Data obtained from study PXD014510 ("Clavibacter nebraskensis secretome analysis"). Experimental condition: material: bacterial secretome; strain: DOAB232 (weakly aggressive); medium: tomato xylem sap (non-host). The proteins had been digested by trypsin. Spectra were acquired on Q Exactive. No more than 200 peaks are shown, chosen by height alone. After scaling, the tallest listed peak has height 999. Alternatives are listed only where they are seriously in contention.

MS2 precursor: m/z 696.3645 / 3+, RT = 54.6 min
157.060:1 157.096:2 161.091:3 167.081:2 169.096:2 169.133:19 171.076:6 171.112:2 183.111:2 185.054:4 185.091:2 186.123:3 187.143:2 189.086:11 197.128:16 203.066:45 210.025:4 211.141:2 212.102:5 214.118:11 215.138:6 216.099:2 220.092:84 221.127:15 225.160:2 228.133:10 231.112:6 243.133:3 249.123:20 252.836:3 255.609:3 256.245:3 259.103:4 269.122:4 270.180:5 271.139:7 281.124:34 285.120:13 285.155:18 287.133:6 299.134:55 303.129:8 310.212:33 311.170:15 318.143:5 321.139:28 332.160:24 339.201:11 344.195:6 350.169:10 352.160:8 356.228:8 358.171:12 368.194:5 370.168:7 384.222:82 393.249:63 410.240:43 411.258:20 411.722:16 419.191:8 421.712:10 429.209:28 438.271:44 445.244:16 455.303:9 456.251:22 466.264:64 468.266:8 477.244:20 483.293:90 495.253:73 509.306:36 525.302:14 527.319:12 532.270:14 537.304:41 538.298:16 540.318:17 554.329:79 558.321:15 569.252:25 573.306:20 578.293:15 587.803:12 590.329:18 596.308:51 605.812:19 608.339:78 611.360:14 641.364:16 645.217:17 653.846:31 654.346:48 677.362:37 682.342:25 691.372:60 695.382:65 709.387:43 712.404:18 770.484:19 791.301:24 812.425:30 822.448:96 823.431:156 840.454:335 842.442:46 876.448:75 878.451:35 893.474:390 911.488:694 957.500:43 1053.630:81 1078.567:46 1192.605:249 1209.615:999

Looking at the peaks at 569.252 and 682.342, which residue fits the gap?
They sit 113.090 apart, and that matches leucine or isoleucine (L/I) (residue mass 113.084).

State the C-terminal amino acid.
That is asparagine (N).

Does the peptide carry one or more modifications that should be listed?
No reportable modification.

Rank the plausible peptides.
VGLNVAGTQAPSNPVLTFTSN 0.99

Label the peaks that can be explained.
y2 +SN: 220.092
y3 +T: 321.139
y5 +TF: 569.252
y6 +L: 682.342
y8 +PV: 878.451
b2 +VG: 157.096
b3 +L: 270.180
b4 +N: 384.222
b5 +V: 483.293
b6 +A: 554.329
b8 +GT: 712.404
b9 +Q: 840.454
b10 +A: 911.488
b13 +PSN: 1209.615
y2-17: 203.066
y3-18: 303.129
b5-17: 466.264
b6-17: 537.304
b9-18: 822.448
b9-17: 823.431
b10-18: 893.474
b12-17: 1078.567
b13-17: 1192.605
a4: 356.228
internal TS-28: 161.091
internal PS-18: 167.081
internal AP: 169.096
internal PV-28: 169.133
internal TS-18: 171.076
internal GL: 171.112
internal PS: 185.091
internal NV-28: 186.123
internal LT-28: 187.143
internal TS: 189.086
internal PV: 197.128
internal NP: 212.102
internal NV: 214.118
internal LT: 215.138
internal TF-28: 221.127
internal LN: 228.133
internal TF-18: 231.112
internal TF: 249.123
internal GTQ-18: 269.122
internal PSN-18: 281.124
internal GLN: 285.155
internal GTQ: 287.133
internal PSN: 299.134
internal PVL: 310.212
internal NPV: 311.170
internal TFT-18: 332.160
internal TFT: 350.169
internal AGTQ: 358.171
internal APSN: 370.168
internal PVLT: 411.258
internal PSNPV: 495.253
internal PSNPVL: 608.339

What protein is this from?
Endoglucanase (cel, A0AAI9EL30), residues 524 to 544.

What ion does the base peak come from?
At m/z 1209.615 the ion is b13, which denotes the first 13 residues (VGLNVAGTQAPSN), charge 1+.

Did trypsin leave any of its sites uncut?
No missed sites.

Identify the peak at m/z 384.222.
The identity of the m/z 384.222 peak is b4: the first 4 residues (VGLN), charge 1+.